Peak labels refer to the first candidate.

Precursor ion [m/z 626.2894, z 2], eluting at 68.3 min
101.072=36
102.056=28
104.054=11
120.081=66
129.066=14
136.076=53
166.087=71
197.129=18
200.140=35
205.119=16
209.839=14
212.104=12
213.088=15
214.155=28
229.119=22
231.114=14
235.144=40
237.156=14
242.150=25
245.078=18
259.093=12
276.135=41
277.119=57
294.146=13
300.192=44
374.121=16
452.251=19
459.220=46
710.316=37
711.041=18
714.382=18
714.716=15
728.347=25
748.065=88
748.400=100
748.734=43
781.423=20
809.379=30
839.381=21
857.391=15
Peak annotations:
m/z 166.087: y1
m/z 120.081: Imm-F
m/z 277.119: y2-NH3
m/z 276.135: y2-H2O
m/z 101.072: a1
m/z 214.155: a2
m/z 102.056: Imm-E
m/z 728.347: b6
m/z 242.150: b2
m/z 839.381: b7-H2O
m/z 452.251: b4-H2O
m/z 374.121: int(DEE)
m/z 857.391: b7
m/z 294.146: y2
Candidates, best first:
* QIIDEEETQF	99%
Mods: none | Formula: C54H82N12O22 | Calculated mass: 1250.5667 Da | Precursor error: -1.9 ppm | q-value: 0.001 | Protein: Spondin-1 (SPON1, Q9HCB6) | Position in protein: 115-124 | Protein's organism: Homo sapiens | Precursor neutral mass: 1250.564 Da | Order taken from the database: Q1-I2, I3-E6

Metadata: The sample under study is from Homo sapiens. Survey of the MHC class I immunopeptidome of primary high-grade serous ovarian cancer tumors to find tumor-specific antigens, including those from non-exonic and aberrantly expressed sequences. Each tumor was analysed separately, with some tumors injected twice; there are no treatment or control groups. Sample conditions: material: ovarian tumor tissue; clinical group: high-grade serous ovarian carcinoma; extract: MHC class I immunoprecipitated peptides (W6/32). The analysis was done without digesting the sample with a protease. Spectrometer: Q Exactive HF.